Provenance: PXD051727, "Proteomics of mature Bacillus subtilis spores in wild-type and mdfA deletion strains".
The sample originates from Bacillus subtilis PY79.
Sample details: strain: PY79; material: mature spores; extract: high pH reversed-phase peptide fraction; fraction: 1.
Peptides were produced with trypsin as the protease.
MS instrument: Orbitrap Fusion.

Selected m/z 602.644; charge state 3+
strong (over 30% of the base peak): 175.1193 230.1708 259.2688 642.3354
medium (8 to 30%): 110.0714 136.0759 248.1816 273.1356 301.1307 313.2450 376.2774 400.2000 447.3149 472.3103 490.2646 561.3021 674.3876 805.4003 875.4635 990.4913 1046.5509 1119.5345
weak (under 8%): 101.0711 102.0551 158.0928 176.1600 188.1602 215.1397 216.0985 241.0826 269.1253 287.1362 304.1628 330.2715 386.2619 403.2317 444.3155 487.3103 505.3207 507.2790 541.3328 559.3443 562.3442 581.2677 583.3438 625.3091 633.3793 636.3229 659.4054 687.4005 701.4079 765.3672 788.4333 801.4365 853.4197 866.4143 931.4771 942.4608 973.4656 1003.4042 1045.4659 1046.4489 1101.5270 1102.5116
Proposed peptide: NK[+229.1629]SQEDSNLASVER
Chance of being right: 99%
Alternatives: none close
Mods: a TMT 6/10/11-plex tag on K2 | Elemental formula: C70[13C]4H125N22[15N]O29 | Intensity explained: 41% | Bond coverage: 12 of 13 | Observed mass: 1804.910 Da | Residues whose order the peaks leave open: N1-K2
Fragment matches: cleaved tag (230.1708) | y1 (175.1193) | b2 (472.3103) | y5 (561.3021) | y8 (875.4635) | y4 (490.2646) | y9 (990.4913) | y10 (1119.5345) | y6 (674.3876) | b3 (559.3443) | b4 (687.4005) | y7 (788.4333) | b3-H2O (541.3328) | y1-NH3 (158.0928) | a2 (444.3155) | y2-NH3 (287.1362) | a4 (659.4054) | imm E (102.0551) | y10-NH3 (1102.5116) | y9-NH3 (973.4656) | y3 (403.2317) | imm Q (101.0711) | y2 (304.1628) | y10-H2O (1101.5270) | b6 (931.4771)